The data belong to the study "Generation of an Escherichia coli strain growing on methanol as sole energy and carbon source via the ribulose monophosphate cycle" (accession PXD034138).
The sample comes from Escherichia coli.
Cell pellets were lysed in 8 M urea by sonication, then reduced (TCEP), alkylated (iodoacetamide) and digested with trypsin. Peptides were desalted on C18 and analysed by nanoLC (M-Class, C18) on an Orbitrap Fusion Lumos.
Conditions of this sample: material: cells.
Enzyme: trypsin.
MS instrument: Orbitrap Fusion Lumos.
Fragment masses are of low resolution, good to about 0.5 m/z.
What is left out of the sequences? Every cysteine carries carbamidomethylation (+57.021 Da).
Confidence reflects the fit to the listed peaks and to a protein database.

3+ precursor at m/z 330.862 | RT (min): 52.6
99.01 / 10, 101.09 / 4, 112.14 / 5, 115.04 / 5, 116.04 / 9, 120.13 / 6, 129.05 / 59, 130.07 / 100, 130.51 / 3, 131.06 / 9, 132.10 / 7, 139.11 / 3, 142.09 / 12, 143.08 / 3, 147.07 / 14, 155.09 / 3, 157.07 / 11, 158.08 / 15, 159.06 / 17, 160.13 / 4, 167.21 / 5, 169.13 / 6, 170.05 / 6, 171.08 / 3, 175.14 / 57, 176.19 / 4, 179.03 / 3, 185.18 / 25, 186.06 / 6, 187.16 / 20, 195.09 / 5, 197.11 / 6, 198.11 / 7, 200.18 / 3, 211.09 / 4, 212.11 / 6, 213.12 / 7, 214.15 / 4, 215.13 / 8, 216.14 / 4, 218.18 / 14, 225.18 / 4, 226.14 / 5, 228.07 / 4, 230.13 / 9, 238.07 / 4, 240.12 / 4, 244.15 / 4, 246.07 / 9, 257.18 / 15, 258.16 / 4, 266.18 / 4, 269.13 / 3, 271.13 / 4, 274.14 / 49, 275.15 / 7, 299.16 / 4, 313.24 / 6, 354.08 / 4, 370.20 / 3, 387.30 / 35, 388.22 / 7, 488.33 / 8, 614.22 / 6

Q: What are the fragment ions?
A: 116.04 b2++; 157.07 y1-H2O; 158.08 y1-NH3; 159.06 imm(W); 175.14 y1; 212.11 b2-H2O; 213.12 b2-NH3; 230.13 b2; 257.18 y2-NH3; 274.14 y2; 299.16 b3-H2O; 387.30 y3; 388.22 y3 isotope; 488.33 y4

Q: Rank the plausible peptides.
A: TKSWTLVR
Match probability: 0.98
Other contenders: none

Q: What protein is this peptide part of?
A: Small ribosomal subunit protein uS17 (rpsQ, P0AG65), residues 70 to 77.